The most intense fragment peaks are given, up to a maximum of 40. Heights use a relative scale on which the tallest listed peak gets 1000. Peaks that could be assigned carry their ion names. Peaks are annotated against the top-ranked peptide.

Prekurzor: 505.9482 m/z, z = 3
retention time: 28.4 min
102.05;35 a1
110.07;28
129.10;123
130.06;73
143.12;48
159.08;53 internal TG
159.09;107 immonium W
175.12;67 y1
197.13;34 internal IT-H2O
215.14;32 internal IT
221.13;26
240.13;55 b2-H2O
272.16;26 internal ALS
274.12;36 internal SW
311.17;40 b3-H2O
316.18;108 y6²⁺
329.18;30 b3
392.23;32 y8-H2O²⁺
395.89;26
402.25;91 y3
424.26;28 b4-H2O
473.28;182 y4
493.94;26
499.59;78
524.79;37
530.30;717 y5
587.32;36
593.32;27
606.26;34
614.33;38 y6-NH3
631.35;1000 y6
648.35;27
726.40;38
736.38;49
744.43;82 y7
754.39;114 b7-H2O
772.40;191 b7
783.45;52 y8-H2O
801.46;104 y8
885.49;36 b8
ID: EKALSWGITGANLR
Certainty: secure, 99%
Other possibilities: none
Molecular formula: C67H110N20O20
Calculated monoisotopic mass: 1514.8205 Da
Precursor mass error: +1.5 ppm
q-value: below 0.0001
From protein: NADH-quinone oxidoreductase subunit D (nuoD, B2ULZ0)
Location: 232-245
Taxon: Akkermansia muciniphila

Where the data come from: The sample derives from Akkermansia muciniphila ATCC BAA-835. Sample details: strain: MucT (ATCC BAA-835); material: cells; medium: basal medium; treatment: vehicle control; time: 21 h. Digestion: trypsin. Fragmentation: HCD; instrument: Orbitrap Exploris 480.